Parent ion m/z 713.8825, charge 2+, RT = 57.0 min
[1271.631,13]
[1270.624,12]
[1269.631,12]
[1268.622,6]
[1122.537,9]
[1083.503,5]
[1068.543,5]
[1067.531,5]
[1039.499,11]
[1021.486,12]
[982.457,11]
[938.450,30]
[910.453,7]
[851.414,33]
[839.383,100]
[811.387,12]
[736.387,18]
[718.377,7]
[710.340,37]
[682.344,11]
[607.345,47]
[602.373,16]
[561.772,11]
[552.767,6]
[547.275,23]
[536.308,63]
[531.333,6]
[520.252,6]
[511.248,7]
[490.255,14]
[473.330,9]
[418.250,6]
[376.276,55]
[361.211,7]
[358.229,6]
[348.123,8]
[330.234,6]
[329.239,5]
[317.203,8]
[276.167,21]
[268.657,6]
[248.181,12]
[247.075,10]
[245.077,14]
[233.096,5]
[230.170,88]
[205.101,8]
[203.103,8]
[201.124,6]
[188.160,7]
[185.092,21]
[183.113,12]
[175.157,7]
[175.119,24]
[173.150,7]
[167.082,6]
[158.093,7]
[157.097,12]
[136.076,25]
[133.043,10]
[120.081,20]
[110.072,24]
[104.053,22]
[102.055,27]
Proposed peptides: {"[TMT6plex]-STIAIFC[Carbamidomethyl]ETR": "90%"}
Molecular formula: C59[13C]4H104N15[15N]O19S; Theoretical neutral mass: 1425.7489 Da; Explained intensity: 24%; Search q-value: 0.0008; Neutral mass: 1425.750 Da
Interpreted peaks: y1 (175.119); y2 (276.167); b1 (317.203); b2 (418.250); b3 (531.333); b4 (602.373); y1-NH3 (158.093); y9-NH3²⁺ (547.275); immonium E (102.055); immonium F (120.081); immonium C(cam) (133.043); intact tag (230.170)

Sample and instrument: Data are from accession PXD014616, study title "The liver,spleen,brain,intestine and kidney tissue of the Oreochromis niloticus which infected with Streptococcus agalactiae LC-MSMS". The origin of the sample is Oreochromis niloticus niloticus. Experimental condition: fraction: 5. Proteolysis was carried out with trypsin. Recorded with HCD fragmentation (instrument: Q Exactive).